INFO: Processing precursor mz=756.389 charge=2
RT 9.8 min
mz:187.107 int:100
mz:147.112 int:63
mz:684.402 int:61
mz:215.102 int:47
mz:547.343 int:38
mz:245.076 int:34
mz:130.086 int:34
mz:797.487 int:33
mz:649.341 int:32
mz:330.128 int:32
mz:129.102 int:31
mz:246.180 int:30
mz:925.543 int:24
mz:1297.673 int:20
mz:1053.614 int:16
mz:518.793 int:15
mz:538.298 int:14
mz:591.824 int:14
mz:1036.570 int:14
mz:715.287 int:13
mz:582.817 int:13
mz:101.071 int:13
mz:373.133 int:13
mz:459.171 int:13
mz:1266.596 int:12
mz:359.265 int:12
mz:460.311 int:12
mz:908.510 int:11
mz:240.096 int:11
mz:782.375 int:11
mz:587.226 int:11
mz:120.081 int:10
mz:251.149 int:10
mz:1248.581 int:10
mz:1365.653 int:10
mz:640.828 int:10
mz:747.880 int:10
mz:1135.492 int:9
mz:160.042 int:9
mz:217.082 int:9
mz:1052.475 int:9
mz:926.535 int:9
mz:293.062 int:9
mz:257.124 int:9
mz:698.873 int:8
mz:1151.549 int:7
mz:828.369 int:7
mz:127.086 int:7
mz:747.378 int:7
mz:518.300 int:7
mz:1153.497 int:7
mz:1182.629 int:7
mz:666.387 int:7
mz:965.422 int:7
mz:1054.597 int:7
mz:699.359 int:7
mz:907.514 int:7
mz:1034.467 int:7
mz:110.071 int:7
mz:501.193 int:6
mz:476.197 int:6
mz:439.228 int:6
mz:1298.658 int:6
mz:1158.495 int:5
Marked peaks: 147.112 y1+ +K; 246.180 y2+ +V; 359.265 y3+ +L; 460.311 y4+ +T; 547.343 y5+ +S; 684.402 y6+ +H; 797.487 y7+ +I; 925.543 y8+ +Q; 1053.614 y9+ +Q; 1182.629 y10+ +E; 591.824 y10++; 1297.673 y11+ +D; 649.341 y11++; 698.873 y12++ +V; 215.102 b2+ +DV; 330.128 b3+ +D; 459.171 b4+ +E; 587.226 b5+ +Q; 715.287 b6+ +Q; 828.369 b7+ +I; 965.422 b8+ +H; 1153.497 b10+ +ST; 1266.596 b11+ +L; 1365.653 b12+ +V; 129.102 y1-H2O+; 130.086 y1-NH3+; 666.387 y6-H2O+; 908.510 y8-NH3+; 1036.570 y9-NH3+; 518.300 y9-H2O++; 518.793 y9-NH3++; 582.817 y10-H2O++; 640.828 y11-NH3++; 1135.492 b10-H2O+; 1248.581 b11-H2O+; 187.107 a2+; 747.378 precursor-H2O++; 747.880 precursor-NH3++; 217.082 DE-CO internal; 245.076 DE internal; 251.149 IH internal; 257.124 QQ internal; 373.133 DEQ internal; 439.228 IHST internal; 501.193 DEQQ internal; 101.071 imm(Q); 110.071 imm(H)
Proposed sequence: DVDEQQIHSTLVK (99%)
Elemental formula: C64H106N18O24
Theoretical neutral mass: 1510.7627 Da
Intensity explained: 87%
Backbone bonds with an ion: 12 of 12
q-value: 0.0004
Protein match: Protein CARMIL (carmil, Q95VZ3)
Residues: 792-804
Organism: Dictyostelium discoideum
Residues whose order the peaks leave open: none

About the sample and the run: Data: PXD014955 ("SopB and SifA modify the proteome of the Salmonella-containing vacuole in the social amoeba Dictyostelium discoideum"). Organisms in this study: Dictyostelium discoideum and Salmonella enterica subsp. enterica serovar Typhimurium str. 14028S. Sample conditions: fraction: gel slice 3. Proteins were subjected to digestion with trypsin. These are HCD spectra acquired on Q Exactive.